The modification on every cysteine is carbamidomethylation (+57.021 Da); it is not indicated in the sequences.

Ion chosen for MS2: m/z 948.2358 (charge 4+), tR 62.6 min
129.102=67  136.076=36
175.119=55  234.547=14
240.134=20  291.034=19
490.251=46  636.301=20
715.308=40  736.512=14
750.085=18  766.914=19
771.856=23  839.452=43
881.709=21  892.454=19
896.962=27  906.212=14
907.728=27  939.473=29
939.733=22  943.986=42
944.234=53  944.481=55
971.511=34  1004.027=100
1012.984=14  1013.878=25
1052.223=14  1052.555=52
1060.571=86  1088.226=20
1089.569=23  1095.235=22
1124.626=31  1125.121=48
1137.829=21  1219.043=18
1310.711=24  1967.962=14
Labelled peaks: 175.119 -> y1 +R | 490.251 -> y8^2+ | 839.452 -> y14^2+ | 896.962 -> y15^2+ +D | 1004.027 -> y17^2+ +LT | 1060.571 -> y18^2+ +I | 1124.626 -> y19^2+ +K | 750.085 -> y19^3+ | 1013.878 -> y25^3+ | 1052.223 -> y26^3+ +D | 1095.235 -> y27^3+ +E | 636.301 -> b5 | 715.308 -> b11^2+ | 771.856 -> b12^2+ +I | 892.454 -> b14^2+ +KI | 971.511 -> b24^3+ | 943.986 -> precursor-NH3^4+ | 136.076 -> imm. Y | 944.234 -> precursor-NH3^4+ iso1 | 944.481 -> precursor-NH3^4+ iso2 | 1125.121 -> y19^2+ iso1
First choice: YSQKEDKYEEEIKILTDKLKEAETRAEFAER - 0.90
Chemical formula: C166H265N43O58; Matched intensity: 65%; Bonds covered: 12 of 30; Protein: Tropomyosin alpha-3 chain (TPM3, P06753); Location: 215-245; Taxon: Homo sapiens

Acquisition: The biological material was derived from Homo sapiens. Sample details: clinical group: histologically normal; time: fetal; material: ovary; extract: basic reversed-phase peptide fractionation; method: basic reversed-phase fractionation, LTQ Orbitrap Elite; fraction: 10. enzyme=trypsin. MS2 fragmentation method: HCD.